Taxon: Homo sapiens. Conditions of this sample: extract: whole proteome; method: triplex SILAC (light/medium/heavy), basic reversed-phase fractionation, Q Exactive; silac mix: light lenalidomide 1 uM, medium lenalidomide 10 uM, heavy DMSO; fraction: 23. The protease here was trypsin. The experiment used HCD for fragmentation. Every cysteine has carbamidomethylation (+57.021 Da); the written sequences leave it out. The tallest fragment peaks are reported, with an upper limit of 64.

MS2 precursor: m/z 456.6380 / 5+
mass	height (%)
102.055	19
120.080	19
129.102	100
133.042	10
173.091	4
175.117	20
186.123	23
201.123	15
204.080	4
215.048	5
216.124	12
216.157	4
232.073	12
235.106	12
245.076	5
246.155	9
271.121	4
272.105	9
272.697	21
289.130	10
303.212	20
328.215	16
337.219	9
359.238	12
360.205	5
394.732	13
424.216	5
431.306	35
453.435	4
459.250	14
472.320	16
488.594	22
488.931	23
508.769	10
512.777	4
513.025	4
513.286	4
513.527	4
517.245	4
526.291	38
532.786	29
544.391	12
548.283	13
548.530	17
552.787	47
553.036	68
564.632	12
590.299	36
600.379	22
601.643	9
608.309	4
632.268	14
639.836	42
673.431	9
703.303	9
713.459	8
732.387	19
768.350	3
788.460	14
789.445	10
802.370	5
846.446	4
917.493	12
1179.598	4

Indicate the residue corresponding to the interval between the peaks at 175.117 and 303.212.
Taking the difference yields 128.095, in agreement with lysine (K), residue mass 128.095.

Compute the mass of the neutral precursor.
It is 2278.154 Da, since (m/z − 1.00728) × 5 gives that value.

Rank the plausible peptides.
ACKVEDLGKVDFEDEIKKR - near certain

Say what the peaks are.
y(1): 175.117
y(2): 303.212
y(3): 431.306
y(3)++: 216.157
y(4): 544.391
y(4)++: 272.697
y(5): 673.431
y(5)++: 337.219
y(6): 788.460
y(6)++: 394.732
y(7): 917.493
y(7)++: 459.250
y(8)++: 532.786
y(9): 1179.598
y(9)++: 590.299
y(10)++: 639.836
y(12)++: 732.387
y(12)+++: 488.594
y(13)+++: 526.291
y(14)++: 846.446
y(14)+++: 564.632
b(2): 232.073
b(6): 703.303
y(5)-H2O++: 328.215
a(2): 204.080
int GK: 186.123
int ED: 245.076
int CK: 289.130
E immonium: 102.055
F immonium: 120.080
C(cam) immonium: 133.042
y(12)+++ isotope: 488.931